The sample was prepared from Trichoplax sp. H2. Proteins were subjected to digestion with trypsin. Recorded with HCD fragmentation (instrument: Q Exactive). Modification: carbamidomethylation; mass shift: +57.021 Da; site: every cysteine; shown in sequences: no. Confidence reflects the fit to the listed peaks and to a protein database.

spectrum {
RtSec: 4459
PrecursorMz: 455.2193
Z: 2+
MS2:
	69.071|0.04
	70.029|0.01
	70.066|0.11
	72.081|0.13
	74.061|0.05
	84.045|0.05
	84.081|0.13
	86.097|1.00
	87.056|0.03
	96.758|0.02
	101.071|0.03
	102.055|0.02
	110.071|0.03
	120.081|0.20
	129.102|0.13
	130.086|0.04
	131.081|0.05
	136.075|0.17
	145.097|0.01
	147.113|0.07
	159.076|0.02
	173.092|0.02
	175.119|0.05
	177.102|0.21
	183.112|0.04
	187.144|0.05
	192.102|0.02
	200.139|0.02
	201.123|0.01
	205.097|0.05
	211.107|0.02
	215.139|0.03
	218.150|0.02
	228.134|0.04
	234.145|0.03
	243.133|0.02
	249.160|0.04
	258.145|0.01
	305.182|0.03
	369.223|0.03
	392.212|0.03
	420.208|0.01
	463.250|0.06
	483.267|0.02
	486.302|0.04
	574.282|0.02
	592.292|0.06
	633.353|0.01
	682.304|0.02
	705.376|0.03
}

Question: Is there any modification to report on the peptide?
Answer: No, none to report.

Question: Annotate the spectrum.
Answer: y1 (147.113), y2 (218.150), y3 (305.182), y4 (420.208), y6 (682.304), b2 (228.134), y1-18 (129.102), y1-17 (130.086), y2-17 (201.123), b2-17 (211.107), a2 (200.139), SA-28 internal (131.081), SA internal (159.076), K-17 immonium (84.081), L/I immonium (86.097), N immonium (87.056), F immonium (120.081)

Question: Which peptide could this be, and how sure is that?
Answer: INFDDSAK, confident

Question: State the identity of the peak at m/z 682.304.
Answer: The annotation at m/z 682.304 is y6, which stands for the last 6 residues (FDDSAK), charge 1+.

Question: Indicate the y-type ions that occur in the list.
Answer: y1, y2, y3, y4 and y6.

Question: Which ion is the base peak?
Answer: Identity of m/z 86.097: L/I immonium - the immonium ion of leucine or isoleucine.